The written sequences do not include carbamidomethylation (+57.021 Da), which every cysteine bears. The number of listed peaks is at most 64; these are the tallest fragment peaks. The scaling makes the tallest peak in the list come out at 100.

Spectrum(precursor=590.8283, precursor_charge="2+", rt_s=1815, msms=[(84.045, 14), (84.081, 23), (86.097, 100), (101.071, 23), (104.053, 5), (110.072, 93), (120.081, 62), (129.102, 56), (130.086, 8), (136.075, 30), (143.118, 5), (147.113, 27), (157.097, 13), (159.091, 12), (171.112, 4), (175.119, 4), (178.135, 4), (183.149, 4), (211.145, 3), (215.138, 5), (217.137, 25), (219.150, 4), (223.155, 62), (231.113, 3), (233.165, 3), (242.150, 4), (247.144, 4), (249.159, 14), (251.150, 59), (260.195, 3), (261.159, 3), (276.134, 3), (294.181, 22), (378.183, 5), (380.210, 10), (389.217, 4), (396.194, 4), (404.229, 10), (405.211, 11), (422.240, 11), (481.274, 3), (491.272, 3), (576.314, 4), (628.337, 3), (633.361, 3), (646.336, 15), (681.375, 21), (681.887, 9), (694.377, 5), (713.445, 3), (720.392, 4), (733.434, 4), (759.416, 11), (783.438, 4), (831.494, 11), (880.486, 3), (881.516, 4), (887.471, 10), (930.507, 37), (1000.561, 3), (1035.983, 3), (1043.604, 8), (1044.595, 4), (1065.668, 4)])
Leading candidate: HLFTFIQFK (very high)
Mods: none
Calculated monoisotopic mass: 1179.6441 Da
Mass error: -1.7 ppm
Matched intensity: 75%
Protein match: RNA-binding protein RO60 (RO60, P10155)
Protein positions: 124-132
Stretches of unproven order: T4-F5
Annotation:
84.045 → imm. Q-NH3
84.081 → imm. K-NH3
86.097 → imm. L/I
101.071 → imm. Q
110.072 → imm. H
120.081 → imm. F
129.102 → y1-H2O
130.086 → y1-NH3
147.113 → y1
223.155 → a2
233.165 → int. LF-CO
242.150 → int. IQ
251.150 → b2
261.159 → int. LF
276.134 → int. QF
294.181 → y2
378.183 → int. FTF-H2O
380.210 → b6++
389.217 → int. FIQ
396.194 → int. FTF
404.229 → y3-H2O
405.211 → y3-NH3
422.240 → y3
646.336 → b5
759.416 → b6
783.438 → y6
887.471 → b7
930.507 → y7
1043.604 → y8

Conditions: The sample was taken from Homo sapiens. Sample details: run type: fraction series; strain: MHCC97H; material: cells; health: hepatocellular carcinoma; method: Q Exactive, data-dependent LC-MS/MS; fraction: fraction 22. The fragmentation method was HCD.